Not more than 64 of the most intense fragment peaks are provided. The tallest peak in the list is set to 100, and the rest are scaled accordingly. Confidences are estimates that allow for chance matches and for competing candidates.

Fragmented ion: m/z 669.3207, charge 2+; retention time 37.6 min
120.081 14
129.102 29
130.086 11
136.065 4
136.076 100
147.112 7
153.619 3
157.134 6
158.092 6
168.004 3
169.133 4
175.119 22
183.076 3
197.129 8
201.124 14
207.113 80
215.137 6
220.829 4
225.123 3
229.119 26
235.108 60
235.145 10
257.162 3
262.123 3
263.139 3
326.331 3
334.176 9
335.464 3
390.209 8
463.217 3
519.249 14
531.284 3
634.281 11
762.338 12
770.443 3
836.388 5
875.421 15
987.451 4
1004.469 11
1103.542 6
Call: AYVEIQDENTR (confidence 0.99)
Modified residues: none | Molecular formula: C56H88N16O22 | Error: +0.7 ppm | Explained intensity: 77% | Bonds covered: 8 of 10 | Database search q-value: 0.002
Annotated peaks: 136.076 [immonium Y]; 158.092 [y1-NH3]; 175.119 [y1]; 201.124 [int VE-CO]; 207.113 [a2]; 229.119 [int VE]; 235.108 [b2]; 235.145 [int YV-CO]; 263.139 [int YV]; 334.176 [b3]; 390.209 [y3]; 463.217 [b4]; 519.249 [y4]; 634.281 [y5]; 762.338 [y6]; 875.421 [y7]; 987.451 [y8-NH3]; 1004.469 [y8]; 1103.542 [y9]

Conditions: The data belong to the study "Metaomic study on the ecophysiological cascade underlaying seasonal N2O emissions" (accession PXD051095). Sample details: organism: wastewater treatment plant microbial community; extract: total protein, tryptic peptides. Enzyme: trypsin. These are HCD spectra acquired on Q Exactive Plus.